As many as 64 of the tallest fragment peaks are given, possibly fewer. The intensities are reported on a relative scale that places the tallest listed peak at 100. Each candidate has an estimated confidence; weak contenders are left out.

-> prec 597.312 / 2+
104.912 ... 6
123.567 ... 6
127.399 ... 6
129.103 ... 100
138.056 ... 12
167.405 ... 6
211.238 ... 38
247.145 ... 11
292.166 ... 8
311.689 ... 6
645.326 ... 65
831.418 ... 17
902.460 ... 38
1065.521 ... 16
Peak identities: y6 (645.326) | y8 +SV (831.418) | y9 +A (902.460) | y10 +Y (1065.521) | b2 +KY (292.166) | y1-H2O (129.103)
Sequence: KYASVPSDQAK
Est. probability: 90%
PTMs: none
Elemental formula: C52H84N14O18
Matched intensity: 72%
Bonds covered: 4 of 10
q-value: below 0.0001
Protein: Acetyl-coenzyme A carboxylase carboxyl transferase subunit beta (accD, C0SP93)
Species: Bacillus subtilis
Precursor neutral mass: 1192.609 Da
Residues whose order the peaks leave open: S4-V5, P6-K11

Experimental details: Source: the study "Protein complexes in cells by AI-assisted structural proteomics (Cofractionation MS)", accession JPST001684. This one is from Bacillus subtilis subsp. subtilis str. 168. Peptides were produced with trypsin as the protease. Instrument for these spectra: Q Exactive.